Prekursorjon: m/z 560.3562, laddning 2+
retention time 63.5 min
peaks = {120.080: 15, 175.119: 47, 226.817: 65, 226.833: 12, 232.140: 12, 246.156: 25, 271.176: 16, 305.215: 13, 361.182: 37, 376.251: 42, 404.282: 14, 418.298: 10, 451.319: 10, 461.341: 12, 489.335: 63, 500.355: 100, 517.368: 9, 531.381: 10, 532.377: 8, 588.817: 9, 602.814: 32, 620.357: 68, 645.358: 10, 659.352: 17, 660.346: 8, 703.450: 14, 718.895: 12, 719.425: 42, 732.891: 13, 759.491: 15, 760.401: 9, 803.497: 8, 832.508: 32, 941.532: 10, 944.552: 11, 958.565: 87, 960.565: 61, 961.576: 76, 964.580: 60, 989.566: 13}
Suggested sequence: (tmtpro)-TVDVLIR
Probability: 0.85
Runners-up: none of these (0.15)
PTMs: a TMTpro tag on the N-terminus; Elemental formula: C44[13C]7H91N11[15N]2O14; Matched intensity: 28%; Backbone bonds with an ion: 4 of 6
Interpreted peaks:
ion	m/z
y1	175.119
y4	500.355
b3	620.357
b4	719.425
b5	832.508
y2-NH3	271.176
whole tag	305.215

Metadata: Proteins were cut into peptides with trypsin. The instrument in this experiment was Orbitrap Fusion Lumos.